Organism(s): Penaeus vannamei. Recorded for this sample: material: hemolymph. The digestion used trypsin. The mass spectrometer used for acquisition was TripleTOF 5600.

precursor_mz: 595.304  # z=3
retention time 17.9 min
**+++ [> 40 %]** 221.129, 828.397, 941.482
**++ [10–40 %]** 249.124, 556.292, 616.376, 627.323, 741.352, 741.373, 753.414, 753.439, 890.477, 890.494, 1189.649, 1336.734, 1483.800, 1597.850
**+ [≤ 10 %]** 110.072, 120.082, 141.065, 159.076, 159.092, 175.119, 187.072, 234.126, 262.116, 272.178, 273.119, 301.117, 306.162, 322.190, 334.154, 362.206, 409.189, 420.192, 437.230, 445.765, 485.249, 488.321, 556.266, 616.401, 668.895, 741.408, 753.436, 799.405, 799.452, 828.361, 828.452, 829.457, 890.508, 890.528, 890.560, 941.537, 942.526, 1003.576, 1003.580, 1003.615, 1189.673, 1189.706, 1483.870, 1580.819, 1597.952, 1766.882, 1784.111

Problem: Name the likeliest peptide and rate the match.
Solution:
1) GENFFWIHHQLTVR | 0.99

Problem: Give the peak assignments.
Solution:
m/z 175.119: y1+ +R
m/z 488.321: y4+ +LTV
m/z 616.376: y5+ +Q
m/z 753.436: y6+ +H
m/z 890.494: y7+ +H
m/z 1003.580: y8+ +I
m/z 1189.649: y9+ +W
m/z 1336.734: y10+ +F
m/z 1483.800: y11+ +F
m/z 1597.850: y12+ +N
m/z 187.072: b2+ +GE
m/z 301.117: b3+ +N
m/z 437.230: y7-NH3++
m/z 1580.819: y12-NH3+
m/z 159.076: a2+
m/z 273.119: a3+
m/z 409.189: NFF internal
m/z 110.072: immonium H
m/z 120.082: immonium F
m/z 159.092: immonium W
Probably co-isolated: TFISNAAYFR, 2+, precursor 595.30. Ions: b2+ 249.124, y2+ 322.190, b3+ 362.206, y3+ 485.249, y4+ 556.292, y5+ 627.323, y6+ 741.373, y7+ 828.397, y8+ 941.482